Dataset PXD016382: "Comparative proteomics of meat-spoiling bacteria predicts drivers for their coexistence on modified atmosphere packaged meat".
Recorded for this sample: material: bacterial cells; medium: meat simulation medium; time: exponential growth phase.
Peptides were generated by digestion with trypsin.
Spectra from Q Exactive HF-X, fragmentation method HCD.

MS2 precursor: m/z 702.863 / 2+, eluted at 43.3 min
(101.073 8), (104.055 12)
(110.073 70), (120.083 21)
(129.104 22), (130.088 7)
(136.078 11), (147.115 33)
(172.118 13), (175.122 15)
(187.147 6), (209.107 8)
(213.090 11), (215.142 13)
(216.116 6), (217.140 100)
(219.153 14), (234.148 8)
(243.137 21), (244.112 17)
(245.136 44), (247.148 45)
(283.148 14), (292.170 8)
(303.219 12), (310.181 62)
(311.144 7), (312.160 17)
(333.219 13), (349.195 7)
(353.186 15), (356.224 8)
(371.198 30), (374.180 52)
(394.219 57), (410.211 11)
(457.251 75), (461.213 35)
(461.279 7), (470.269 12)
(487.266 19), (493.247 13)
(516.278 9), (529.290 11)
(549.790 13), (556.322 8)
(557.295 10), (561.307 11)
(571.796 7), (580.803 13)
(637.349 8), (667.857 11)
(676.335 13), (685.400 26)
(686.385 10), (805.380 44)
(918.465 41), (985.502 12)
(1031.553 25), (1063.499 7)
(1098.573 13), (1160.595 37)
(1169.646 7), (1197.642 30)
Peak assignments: 175.12 -> y1 +R; 303.22 -> y2 +K; 561.31 -> y4 +EE; 676.34 -> y5 +D; 805.38 -> y6 +E; 918.47 -> y7 +I; 1031.55 -> y8 +L; 516.28 -> y8^2; 1160.60 -> y9 +E; 580.80 -> y9^2; 637.35 -> y10^2 +I; 245.14 -> b2 +MI; 374.18 -> b3 +E; 487.27 -> b4 +L; 571.80 -> y9-H2O^2; 217.14 -> a2; 356.22 -> int. IEL; 104.06 -> imm(M)
Top hit: MIELIEDEEKR
P(correct): 0.99
Elemental formula: C59H101N15O22S
Protein's organism: Brochothrix thermosphacta
Order not fixed by the main ion series: none